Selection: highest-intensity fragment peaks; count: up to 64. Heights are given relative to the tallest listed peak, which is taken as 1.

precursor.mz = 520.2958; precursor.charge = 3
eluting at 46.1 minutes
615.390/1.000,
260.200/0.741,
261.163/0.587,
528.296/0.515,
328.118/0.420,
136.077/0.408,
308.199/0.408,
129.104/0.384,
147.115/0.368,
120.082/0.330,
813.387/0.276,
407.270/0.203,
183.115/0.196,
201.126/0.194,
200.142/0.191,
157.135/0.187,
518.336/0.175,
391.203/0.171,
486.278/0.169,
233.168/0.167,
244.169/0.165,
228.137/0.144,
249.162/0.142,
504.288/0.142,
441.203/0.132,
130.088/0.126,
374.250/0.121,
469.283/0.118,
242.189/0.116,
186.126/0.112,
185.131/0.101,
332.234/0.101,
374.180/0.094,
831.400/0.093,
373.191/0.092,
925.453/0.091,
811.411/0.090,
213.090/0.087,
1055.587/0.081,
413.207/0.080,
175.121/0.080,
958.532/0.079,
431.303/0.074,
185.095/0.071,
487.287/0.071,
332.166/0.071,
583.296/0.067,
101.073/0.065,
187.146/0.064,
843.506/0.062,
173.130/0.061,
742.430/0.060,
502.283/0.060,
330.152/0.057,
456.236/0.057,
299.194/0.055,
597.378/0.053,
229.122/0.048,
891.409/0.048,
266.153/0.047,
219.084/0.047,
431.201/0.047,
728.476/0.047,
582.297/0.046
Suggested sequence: QVYLPDDIPSVGKK [99%]
Modifications: none
Monoisotopic mass: 1557.8403 Da
Precursor error: +16.2 ppm
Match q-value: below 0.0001
Protein match: Phosphoglycerate dehydrogenase (KII88_07140, A0AB35G0J6)
Residues: 4-17
Neutral mass: 1557.866 Da
Order not shown by the fragments: Q1-V2, G12-K13
Explained peaks:
a1 101.073
y1-H2O 129.104
y1-NH3 130.088
imm. Y 136.077
y1 147.115
internal PS 185.095
internal GK 186.126
a2 200.142
internal DI-CO 201.126
internal PD 213.090
b2 228.137
internal DI 229.122
y6-H2O^2 299.194
y6^2 308.199
internal PDD 328.118
y3 332.234
b3-H2O 373.191
b3-NH3 374.180
b3 391.203
internal DIPS 413.207
y4 431.303
internal LPDD 441.203
internal PSVGK 469.283
b4-H2O 486.278
b4 504.288
y5 518.336
y10^2 528.296
y6-H2O 597.378
y6 615.390
y7 728.476
b7-H2O 813.387
b7 831.400
y8 843.506
y9 958.532
y10 1055.587

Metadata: Peptides were produced with trypsin as the protease. MS2 spectra: HCD, acquired on Q Exactive HF-X.